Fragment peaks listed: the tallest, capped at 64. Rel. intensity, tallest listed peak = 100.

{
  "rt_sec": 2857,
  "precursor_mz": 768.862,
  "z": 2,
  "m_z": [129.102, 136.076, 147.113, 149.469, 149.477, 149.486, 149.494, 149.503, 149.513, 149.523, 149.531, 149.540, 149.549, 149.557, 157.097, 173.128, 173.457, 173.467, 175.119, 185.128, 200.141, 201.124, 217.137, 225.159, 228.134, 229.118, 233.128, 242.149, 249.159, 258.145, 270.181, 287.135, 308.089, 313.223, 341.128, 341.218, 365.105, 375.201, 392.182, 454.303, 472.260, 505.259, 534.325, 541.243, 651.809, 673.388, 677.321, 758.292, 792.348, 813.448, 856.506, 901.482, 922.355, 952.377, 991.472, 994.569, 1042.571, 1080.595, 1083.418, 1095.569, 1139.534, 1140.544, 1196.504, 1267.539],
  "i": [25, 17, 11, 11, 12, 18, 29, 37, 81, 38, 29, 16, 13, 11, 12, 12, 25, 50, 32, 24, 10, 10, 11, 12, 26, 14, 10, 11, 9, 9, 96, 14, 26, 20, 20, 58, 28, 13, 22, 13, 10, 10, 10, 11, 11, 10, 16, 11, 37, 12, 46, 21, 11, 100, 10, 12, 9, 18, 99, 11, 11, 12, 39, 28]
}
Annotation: 175.119 is y1; 375.201 is y3; 677.321 is y6; 792.348 is y7; 952.377 is y8; 1083.418 is y9; 1196.504 is y10; 1267.539 is y11; 157.097 is b2; 270.181 is b3; 341.218 is b4; 454.303 is b5; 287.135 is y2-NH3; 129.102 is a2; 313.223 is a4
Leading candidate: GVLALMC(+57.02)DSTNAER, 99%
Molecular formula: C61H105N19O23S2; Calculated monoisotopic mass: 1535.7072 Da; Observed mass: 1535.709 Da; Order not fixed by the main ion series: G1-V2, S9-N11, A12-E13

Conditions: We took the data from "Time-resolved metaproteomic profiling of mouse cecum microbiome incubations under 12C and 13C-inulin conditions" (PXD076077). Cecal microbial cells incubated anaerobically at 37 °C in 10-fold diluted Gifu medium with 4 g/l inulin or U-13C-inulin; proteins trypsin-digested; label-free DDA LC-MS/MS on Orbitrap Fusion. Proteins were digested with trypsin. The instrument in this experiment was Orbitrap Fusion; ions were fragmented by HCD.